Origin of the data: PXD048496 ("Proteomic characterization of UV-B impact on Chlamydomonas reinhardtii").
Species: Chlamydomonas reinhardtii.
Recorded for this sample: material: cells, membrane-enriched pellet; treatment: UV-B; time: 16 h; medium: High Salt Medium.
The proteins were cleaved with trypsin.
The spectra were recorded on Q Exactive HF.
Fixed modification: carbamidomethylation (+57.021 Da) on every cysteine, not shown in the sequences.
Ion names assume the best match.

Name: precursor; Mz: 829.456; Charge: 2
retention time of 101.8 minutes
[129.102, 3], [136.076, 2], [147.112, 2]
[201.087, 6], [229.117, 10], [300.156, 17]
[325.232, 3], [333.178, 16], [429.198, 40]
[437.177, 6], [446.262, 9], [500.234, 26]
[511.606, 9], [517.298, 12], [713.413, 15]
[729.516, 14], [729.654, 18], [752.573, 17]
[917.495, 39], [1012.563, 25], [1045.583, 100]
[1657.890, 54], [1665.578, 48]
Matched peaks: {"147.112": "y1 +K", "333.178": "y3 +GE", "446.262": "y4 +I", "517.298": "y5 +A", "917.495": "y9", "1045.583": "y10 +K", "229.117": "b2 +(fo)-TV", "300.156": "b3 +A", "429.198": "b4 +E", "500.234": "b5 +A", "129.102": "y1-H2O", "201.087": "int AE"}
Candidates, best first:
- (fo)-TVAEAIKESIAAIGEK	90%
PTMs: formylation on the N-terminus; Calculated mass: 1656.8934 Da; Order not shown by the fragments: T1-V2, E8-A11, G14-E15